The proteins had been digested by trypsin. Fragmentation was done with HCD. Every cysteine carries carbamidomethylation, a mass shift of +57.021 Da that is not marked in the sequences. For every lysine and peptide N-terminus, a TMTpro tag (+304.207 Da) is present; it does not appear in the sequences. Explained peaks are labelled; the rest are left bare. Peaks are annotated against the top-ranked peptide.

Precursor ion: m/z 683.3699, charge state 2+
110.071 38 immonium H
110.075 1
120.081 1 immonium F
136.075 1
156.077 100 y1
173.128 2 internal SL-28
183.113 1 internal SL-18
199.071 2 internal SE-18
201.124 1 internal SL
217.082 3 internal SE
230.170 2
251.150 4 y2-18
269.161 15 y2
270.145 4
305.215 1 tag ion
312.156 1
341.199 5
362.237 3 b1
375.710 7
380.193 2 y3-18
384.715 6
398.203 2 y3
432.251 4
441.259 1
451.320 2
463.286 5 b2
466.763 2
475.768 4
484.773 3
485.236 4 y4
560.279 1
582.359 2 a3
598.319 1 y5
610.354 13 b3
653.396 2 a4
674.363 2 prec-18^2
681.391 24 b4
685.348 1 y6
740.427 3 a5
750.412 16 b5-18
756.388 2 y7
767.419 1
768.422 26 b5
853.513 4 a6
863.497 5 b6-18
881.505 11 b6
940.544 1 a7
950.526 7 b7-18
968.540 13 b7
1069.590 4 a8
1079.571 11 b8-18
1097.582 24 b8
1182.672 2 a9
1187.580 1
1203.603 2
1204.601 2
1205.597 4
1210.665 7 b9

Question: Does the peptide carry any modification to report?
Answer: No reportable modification.

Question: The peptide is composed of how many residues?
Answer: Residues: 10.

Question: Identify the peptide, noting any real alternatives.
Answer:
1. GTFASLSELH 99%